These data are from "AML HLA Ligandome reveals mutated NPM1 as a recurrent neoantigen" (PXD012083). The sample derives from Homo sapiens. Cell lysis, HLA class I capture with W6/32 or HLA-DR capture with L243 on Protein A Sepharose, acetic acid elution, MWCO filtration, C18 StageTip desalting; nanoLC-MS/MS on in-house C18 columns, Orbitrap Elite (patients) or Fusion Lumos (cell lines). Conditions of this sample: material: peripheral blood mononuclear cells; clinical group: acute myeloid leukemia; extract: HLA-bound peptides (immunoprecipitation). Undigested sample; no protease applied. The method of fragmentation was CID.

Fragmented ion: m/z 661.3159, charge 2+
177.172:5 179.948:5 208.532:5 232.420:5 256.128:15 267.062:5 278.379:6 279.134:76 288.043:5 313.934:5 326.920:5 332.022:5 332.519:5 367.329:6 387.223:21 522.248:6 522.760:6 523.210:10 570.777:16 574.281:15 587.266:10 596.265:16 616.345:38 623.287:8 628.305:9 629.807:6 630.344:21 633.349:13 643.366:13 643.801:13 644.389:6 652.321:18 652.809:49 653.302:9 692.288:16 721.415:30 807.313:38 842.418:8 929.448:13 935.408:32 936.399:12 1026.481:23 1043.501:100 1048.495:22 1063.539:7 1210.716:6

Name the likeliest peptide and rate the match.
{"SSVLKDPDSNPY": "secure"}

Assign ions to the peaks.
279.134 (y2), 692.288 (y6), 807.313 (y7), 935.408 (y8), 1048.495 (y9), 574.281 (y10++), 387.223 (b4), 630.344 (b6), 842.418 (b8), 929.448 (b9), 1043.501 (b10), 522.248 (b10++), 570.777 (b11++), 256.128 (b3-H2O), 1026.481 (b10-NH3), 652.321 (precursor-H2O++), 652.809 (precursor-NH3++)

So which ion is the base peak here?
m/z 1043.501 is identified as b10, representing the first 10 residues (SSVLKDPDSN), charge 1+.